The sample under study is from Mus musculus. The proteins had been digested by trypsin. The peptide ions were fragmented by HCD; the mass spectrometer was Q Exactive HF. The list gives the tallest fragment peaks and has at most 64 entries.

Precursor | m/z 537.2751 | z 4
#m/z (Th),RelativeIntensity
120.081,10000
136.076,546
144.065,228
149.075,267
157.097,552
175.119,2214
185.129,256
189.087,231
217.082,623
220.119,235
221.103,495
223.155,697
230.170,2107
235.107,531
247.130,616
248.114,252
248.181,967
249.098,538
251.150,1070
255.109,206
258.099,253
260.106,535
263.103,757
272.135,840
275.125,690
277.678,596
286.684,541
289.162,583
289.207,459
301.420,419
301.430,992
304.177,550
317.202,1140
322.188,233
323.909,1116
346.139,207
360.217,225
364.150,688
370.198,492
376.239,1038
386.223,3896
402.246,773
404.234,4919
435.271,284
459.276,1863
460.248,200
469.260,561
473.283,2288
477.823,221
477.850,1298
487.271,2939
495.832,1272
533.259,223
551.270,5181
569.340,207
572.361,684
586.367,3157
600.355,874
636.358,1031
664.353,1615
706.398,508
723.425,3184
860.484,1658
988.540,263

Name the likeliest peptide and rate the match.
(tmt)-SSM(ox)LFDTMQHHLALNR
Conf.: 0.99

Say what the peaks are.
ion	m/z
y1	175.119
y2	289.162
y3	402.246
y4	473.283
y5	586.367
y6	723.425
y7	860.484
y8	988.540
b1	317.202
b2	404.234
b3	551.270
b4	664.353
y2-NH3	272.135
y5-NH3	569.340
y6-NH3	706.398
b2-H2O	386.223
b3-CH4SO	487.271
b3-H2O	533.259
b4-CH4SO	600.355
a1	289.207
a2	376.239
a4	636.358
LA internal	185.129
DT-CO internal	189.087
DT internal	217.082
HL-CO internal	223.155
FD-CO internal	235.107
HH-CO internal	247.130
HL internal	251.150
MQ internal	260.106
FD internal	263.103
HH internal	275.125
HLA internal	322.188
FDT-H2O internal	346.139
FDT internal	364.150
HLAL internal	435.271
Imm-F	120.081
intact tag	230.170

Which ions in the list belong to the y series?
y1, y2, y3, y4, y5, y6, y7 and y8.

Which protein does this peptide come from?
Microtubule-associated protein 1B (Map1b, P14873), residues 1830 to 1845.

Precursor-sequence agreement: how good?
The error is +2.4 ppm, given a calculated m/z of 537.2738.